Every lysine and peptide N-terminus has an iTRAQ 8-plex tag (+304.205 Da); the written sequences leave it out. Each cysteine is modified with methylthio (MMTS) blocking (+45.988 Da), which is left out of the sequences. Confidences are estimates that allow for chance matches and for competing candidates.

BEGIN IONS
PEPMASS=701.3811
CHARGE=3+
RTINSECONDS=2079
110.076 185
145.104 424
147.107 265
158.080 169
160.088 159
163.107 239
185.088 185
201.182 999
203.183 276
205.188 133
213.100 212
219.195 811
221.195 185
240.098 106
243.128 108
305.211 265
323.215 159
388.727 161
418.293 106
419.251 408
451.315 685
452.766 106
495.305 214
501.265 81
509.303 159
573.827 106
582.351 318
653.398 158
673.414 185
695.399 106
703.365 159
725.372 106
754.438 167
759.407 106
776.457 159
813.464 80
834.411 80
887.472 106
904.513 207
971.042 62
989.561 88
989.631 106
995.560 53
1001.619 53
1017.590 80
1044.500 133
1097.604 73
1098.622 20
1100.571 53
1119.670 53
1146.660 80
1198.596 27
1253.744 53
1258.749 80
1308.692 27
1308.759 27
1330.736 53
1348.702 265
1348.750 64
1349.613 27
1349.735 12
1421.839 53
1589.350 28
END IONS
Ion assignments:
- y1, 451.315
- y2, 582.351
- y3, 653.398
- y4, 754.438
- b1, 418.293
- b4, 776.457
- b4²⁺, 388.727
- b6, 904.513
- b6²⁺, 452.766
- b7, 1017.590
- b7²⁺, 509.303
- b8, 1146.660
- b8²⁺, 573.827
- b10, 1348.702
- b11²⁺, 725.372
- y10-H2O, 1308.692
- y13-NH3²⁺, 834.411
- b6-NH3, 887.472
- intact tag, 305.211
Likeliest peptide: LRSDAGLESDTAMK
Estimated confidence: 0.99
Calculated mass: 2101.1299 Da
Share of listed intensity explained: 32%
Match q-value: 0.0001
Source protein: Nucleolar RNA helicase 2 (DDX21, Q9NR30)
Order taken from the database: R2-D4, A5-G6, S9-D10

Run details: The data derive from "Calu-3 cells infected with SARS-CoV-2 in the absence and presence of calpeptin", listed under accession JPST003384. The sample material stems from Homo sapiens. Recorded for this sample: strain: Calu-3; material: cells. Proteolysis was carried out with trypsin. Measurements were performed with TripleTOF 5600 as the instrument.